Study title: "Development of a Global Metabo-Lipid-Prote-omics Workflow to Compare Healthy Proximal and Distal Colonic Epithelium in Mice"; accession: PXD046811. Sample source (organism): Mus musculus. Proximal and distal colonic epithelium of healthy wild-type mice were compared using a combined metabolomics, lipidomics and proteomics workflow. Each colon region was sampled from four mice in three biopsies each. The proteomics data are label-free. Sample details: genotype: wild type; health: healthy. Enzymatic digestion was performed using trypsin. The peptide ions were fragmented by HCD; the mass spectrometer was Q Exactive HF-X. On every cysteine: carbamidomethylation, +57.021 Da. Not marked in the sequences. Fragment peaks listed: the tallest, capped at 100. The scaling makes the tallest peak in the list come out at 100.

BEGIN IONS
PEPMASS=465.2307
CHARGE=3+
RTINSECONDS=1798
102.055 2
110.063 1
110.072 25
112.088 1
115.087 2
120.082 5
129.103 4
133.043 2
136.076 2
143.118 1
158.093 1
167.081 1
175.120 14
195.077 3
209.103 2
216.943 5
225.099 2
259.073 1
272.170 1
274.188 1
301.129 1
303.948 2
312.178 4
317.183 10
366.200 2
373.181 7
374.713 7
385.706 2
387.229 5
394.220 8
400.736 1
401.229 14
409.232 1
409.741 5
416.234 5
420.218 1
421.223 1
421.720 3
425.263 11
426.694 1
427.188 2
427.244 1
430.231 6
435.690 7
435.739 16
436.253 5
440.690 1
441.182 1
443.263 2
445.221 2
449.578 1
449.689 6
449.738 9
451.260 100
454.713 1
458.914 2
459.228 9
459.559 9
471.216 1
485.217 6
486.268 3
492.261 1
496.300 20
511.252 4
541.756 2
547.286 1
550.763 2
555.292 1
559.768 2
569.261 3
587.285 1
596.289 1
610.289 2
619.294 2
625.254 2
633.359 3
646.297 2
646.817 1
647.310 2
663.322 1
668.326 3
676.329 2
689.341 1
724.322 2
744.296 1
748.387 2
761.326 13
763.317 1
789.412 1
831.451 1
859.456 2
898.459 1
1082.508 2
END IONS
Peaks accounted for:
110.072 immonium H
112.088 immonium R-17
133.043 immonium C(cam)
158.093 y1-17
175.120 y1
312.178 y2
317.183 y5^2
373.181 b3
425.263 y3
440.690 b7-18^2
441.182 b7-17^2
454.713 y7^2
459.228 p-18^3
459.559 p-17^3
485.217 b8^2
486.268 b4
496.300 y4
511.252 y8^2
541.756 b9^2
559.768 y9-18^2
610.289 b10^2
619.294 y10^2
633.359 y5
646.297 b5
744.296 b6-17
748.387 y6
761.326 b6
1082.508 b9
ID: RTDLCDHALHR
Estimated confidence: 0.99
Molecular formula: C56H92N22O18S
Error: +1.6 ppm
Intensity explained: 36%
Backbone bonds with an ion: 9 of 10
Protein: Protein canopy homolog 2 (Cnpy2, Q9QXT0)
Observed mass: 1392.670 Da